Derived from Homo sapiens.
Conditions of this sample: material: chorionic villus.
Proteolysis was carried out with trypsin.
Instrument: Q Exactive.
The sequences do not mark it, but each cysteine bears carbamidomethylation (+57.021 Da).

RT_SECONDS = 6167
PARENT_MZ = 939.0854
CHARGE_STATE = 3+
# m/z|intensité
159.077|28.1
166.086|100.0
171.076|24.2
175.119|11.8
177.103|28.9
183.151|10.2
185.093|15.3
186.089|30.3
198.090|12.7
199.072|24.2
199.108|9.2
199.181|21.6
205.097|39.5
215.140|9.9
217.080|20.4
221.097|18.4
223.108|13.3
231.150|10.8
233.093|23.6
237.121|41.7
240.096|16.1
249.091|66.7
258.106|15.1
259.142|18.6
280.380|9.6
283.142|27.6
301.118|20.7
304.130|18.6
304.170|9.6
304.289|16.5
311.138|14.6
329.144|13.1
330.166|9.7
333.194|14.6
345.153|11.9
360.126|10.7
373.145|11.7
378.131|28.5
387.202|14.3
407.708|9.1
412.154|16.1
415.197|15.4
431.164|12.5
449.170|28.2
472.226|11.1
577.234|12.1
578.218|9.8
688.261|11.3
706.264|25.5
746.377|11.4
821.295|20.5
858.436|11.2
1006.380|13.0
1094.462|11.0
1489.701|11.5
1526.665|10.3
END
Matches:
1. M(+15.99)TEAQEDGQSTSELIGQFGVGFYSAF 0.90
Modified residues: oxidation on M1
Theoretical neutral mass: 2814.2331 Da
Intensity explained: 39%
Backbone bonds with an ion: 9 of 25
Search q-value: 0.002
Source protein: Endoplasmin (HSP90B1, P14625)
Protein positions: 178-203
Precursor neutral mass: 2814.234 Da
Peptide ends: one end was not made by the enzyme
Residues the ladder does not order: M1-T2, G8-Q9, S10-S24
Peak annotations: y1 = 166.09 | b2 = 249.09 | y2 = 237.12 | b3 = 378.13 | b4 = 449.17 | b6 = 706.26 | b7 = 821.30 | a2 = 221.10 | b2-CH4SO = 185.09 | int. EAQ = 329.14 | b9 = 1006.38 | b4-H2O = 431.16 | b5 = 577.23 | b6-H2O = 688.26 | b3-H2O = 360.13 | int. SEL = 330.17